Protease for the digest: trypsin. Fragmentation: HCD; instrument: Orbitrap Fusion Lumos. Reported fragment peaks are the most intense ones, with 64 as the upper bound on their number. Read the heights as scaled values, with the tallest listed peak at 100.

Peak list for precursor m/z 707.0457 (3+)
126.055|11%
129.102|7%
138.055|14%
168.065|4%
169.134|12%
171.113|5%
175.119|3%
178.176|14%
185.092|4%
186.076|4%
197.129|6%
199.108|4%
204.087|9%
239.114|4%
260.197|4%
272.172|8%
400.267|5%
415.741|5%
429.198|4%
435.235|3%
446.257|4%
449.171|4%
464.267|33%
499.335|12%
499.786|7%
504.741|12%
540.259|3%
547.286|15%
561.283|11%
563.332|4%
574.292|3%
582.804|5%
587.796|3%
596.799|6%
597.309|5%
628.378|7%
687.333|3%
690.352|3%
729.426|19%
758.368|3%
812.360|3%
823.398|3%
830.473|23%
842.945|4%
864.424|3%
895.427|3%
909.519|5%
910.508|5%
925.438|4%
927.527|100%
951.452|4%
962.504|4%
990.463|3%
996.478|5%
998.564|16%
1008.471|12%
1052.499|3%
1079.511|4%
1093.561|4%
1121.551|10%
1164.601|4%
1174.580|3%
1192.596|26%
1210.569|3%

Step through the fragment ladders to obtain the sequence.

The precursor at m/z 707.0457 with charge 3+ has a neutral mass of 2118.115 Da.

The y ladder begins at 19.018 (water plus a proton) and is read from the C-terminus:
y1 175.119: +156.101 = R
y2 272.172: +97.053 = P
y3 400.267: +128.095 = K
y4 499.335: +99.068 = V
y5 628.378: +129.043 = E
y6 729.426: +101.048 = T
y7 830.473: +101.047 = T
y8 927.527: +97.054 = P
y9 998.564: +71.037 = A
Whole peptide (MH+) minus the last y ion: 1120.56 = a gap that this step does not resolve

b ladder (N-terminus first), start = proton (1.007):
b2 197.129: +196.122 = tentatively P + V, order unknown
b4 435.235: +238.106 = tentatively H + T, order unknown
b5 563.332: +128.097 = K
b ion 864.424: +301.092 = tentatively D + W, order unknown
b ion 951.452: +87.028 = S
b ion 1008.471: +57.019 = G
b ion 1121.551: +113.080 = L/I
b ion 1192.596: +71.045 = A

What the steps support is (196.122 Da)(238.106 Da)K(301.092 Da)SGLAPTTEVKPR; they leave the rest open. L = Leu or Ile.

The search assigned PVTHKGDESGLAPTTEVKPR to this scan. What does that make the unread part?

PV weighs 196.121, for the gap of 196.122.
TH weighs 238.107, for the gap of 238.106.
GDE weighs 301.091, for the gap of 301.092.
Total: 2118.107 Da calculated, 2118.115 Da from the precursor.

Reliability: near certain
Interpreted peaks: 927.527 y8; 464.267 y8++; 1192.596 b12; 830.473 y7; 729.426 y6; 998.564 y9; 504.741 b10++; 499.335 y4; 169.134 a2; 1008.471 b10; 561.283 b11++; 1121.551 b11; 272.172 y2; 499.786 y9++; 628.378 y5; 596.799 b12++; 197.129 b2; 171.113 int GL; 909.519 y8-H2O; 910.508 y8-NH3; 400.267 y3; 415.741 y7++; 1093.561 a11; 199.108 int PT; 239.114 int TH; 842.945 y16++; 429.198 int PTTE; 563.332 b5; 1164.601 a12; 951.452 b9; 1174.580 b12-H2O; 687.333 b14-NH3++; 864.424 b8; 175.119 y1; 435.235 b4; 990.463 b10-H2O; 587.796 b12-H2O++